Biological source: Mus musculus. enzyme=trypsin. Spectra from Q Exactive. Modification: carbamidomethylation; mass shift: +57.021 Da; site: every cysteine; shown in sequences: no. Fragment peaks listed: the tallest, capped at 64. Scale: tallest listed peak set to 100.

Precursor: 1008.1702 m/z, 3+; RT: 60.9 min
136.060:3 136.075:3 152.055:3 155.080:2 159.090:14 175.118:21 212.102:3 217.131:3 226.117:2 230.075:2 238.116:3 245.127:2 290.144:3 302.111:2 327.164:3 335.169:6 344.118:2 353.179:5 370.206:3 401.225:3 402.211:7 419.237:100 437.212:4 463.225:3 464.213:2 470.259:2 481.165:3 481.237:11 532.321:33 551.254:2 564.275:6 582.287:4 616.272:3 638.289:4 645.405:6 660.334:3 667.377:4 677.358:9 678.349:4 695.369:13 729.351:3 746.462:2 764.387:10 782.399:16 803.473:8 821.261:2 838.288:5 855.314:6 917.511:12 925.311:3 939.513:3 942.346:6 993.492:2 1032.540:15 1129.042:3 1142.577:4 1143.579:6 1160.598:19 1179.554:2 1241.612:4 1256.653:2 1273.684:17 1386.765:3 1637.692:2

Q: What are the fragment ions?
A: 175.118 -> y1 +R, 419.237 -> y3 +PF, 532.321 -> y4 +I, 645.405 -> y5 +I, 803.473 -> y7 +GT, 917.511 -> y8 +N, 1032.540 -> y9 +D, 1160.598 -> y10 +Q, 1273.684 -> y11 +I, 1386.765 -> y12 +I, 155.080 -> b2 +PG, 353.179 -> b4 +PT, 481.237 -> b5 +Q, 582.287 -> b6 +T, 695.369 -> b7 +L, 782.399 -> b8 +S, 993.492 -> b10 +PN, 1179.554 -> b12 +GE, 401.225 -> y3-H2O, 402.211 -> y3-NH3, 1142.577 -> y10-H2O, 1143.579 -> y10-NH3, 1256.653 -> y11-NH3, 335.169 -> b4-H2O, 463.225 -> b5-H2O, 464.213 -> b5-NH3, 564.275 -> b6-H2O, 677.358 -> b7-H2O, 764.387 -> b8-H2O, 667.377 -> a7, 212.102 -> int(PN), 217.131 -> int(PF-CO), 230.075 -> int(ND), 245.127 -> int(PF), 327.164 -> int(PTQ), 344.118 -> int(NND), 470.259 -> int(DIIQ)

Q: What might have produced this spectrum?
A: PGPTQTLSPNGENNNDIIQDNGTIIPFR
Probability correct: 99%